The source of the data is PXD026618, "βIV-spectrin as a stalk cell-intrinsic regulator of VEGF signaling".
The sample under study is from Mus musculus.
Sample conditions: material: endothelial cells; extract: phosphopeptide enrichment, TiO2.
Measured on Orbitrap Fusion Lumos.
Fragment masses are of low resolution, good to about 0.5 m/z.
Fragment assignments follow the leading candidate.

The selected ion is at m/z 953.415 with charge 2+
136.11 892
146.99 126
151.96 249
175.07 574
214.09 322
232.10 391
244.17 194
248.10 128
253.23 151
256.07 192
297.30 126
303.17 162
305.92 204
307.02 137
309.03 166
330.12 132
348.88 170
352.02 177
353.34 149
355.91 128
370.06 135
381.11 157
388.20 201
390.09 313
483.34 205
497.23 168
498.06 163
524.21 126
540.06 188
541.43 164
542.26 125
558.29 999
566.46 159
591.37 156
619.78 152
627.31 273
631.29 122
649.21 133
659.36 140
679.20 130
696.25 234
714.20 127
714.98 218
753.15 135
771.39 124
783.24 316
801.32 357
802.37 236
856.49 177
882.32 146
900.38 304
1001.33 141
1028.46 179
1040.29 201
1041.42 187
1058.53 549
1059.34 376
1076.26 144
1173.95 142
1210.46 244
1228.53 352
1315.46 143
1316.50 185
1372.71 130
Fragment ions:
* 303.17 = y2 +QR
* 390.09 = y3 +S
* 558.29 = y5 +PA
* 232.10 = b3 +SSG
* 627.31 = y6-H3PO4
* 801.32 = y8-H3PO4
* 882.32 = y8-NH3
* 900.38 = y9-H3PO4
* 1058.53 = y11-H3PO4
* 1228.53 = y13-H3PO4
* 214.09 = b3-H2O
* 388.20 = b5-H2O
* 146.99 = a2
* 175.07 = y1 or b2
* 802.37 = y8-H3PO4 isotope
* 1059.34 = y11-H3PO4 isotope
ID: SSGSSSSGLGTVSSS[Phospho]PASQR (80%); SSGSSSSGLGTVSS[Phospho]SPASQR (15%)
Organism: Mus musculus | Precursor neutral mass: 1904.815 Da